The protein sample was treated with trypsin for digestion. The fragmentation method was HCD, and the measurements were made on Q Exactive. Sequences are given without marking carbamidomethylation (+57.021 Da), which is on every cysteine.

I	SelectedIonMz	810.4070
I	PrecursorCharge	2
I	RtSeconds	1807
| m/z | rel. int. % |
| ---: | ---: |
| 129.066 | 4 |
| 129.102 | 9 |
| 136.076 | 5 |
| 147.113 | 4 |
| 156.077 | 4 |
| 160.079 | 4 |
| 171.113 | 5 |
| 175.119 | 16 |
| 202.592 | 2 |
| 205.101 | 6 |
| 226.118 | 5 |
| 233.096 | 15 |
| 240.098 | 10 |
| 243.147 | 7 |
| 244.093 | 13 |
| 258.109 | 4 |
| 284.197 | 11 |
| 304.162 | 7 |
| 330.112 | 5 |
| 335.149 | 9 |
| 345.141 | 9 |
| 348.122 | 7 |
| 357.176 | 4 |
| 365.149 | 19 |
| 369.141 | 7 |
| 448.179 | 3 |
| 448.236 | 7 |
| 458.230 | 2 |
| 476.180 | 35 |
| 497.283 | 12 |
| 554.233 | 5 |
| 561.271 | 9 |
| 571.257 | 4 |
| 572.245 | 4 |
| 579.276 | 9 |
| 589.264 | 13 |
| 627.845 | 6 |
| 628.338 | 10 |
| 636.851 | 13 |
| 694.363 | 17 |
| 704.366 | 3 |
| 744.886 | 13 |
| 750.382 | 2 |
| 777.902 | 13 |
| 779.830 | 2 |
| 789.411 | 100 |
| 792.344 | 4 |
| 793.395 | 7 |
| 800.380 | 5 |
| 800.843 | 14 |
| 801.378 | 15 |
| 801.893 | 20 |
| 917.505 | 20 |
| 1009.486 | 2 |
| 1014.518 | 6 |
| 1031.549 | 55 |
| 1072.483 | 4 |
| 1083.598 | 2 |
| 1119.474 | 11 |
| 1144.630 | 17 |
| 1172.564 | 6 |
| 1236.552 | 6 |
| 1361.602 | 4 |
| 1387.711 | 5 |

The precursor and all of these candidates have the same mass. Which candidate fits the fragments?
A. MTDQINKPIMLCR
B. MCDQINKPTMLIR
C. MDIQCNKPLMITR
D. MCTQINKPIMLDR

Select A (MTDQINKPIMLCR).

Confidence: 0.99
Ion assignments:
175.119: y1
205.101: a2
233.096: b2
243.147: int. NK
244.093: int. DQ
330.112: b3-H2O
335.149: y2
345.141: int. TDQ
348.122: b3
357.176: int. DQI
448.236: y3
476.180: b4
561.271: a5
571.257: b5-H2O
579.276: y4
589.264: b5
628.338: y10-NH3 2+
636.851: y10 2+
694.363: y11 2+
744.886: y12 2+
789.411: y6
801.893: prec-NH3 2+
917.505: y7
1014.518: y8-NH3
1031.549: y8
1144.630: y9
1387.711: y11